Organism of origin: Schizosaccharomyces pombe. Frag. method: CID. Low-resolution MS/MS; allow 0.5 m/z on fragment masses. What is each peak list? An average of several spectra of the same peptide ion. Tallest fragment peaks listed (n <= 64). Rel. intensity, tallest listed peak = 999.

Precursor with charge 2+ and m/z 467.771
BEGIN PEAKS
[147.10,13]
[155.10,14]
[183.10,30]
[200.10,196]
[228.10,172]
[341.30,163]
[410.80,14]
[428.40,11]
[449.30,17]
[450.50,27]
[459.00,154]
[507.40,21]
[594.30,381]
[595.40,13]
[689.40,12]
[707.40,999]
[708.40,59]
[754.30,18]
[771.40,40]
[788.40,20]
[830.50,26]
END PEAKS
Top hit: NLLSNFVK (firm, 99%)
Modifications: none
Molecular formula: C43H71N11O12
Protein match: Pentafunctional AROM polypeptide (aro1, Q9P7R0)
Protein's organism: Schizosaccharomyces pombe
Annotated peaks: y6 707.40, y5 594.30, a2 200.10, b2 228.10, b3 341.30, precursor-18^2 459.00, y6 iso1 708.40, b7-17 771.40, y4 507.40, b7 788.40, y5 iso1 595.40, y1 147.10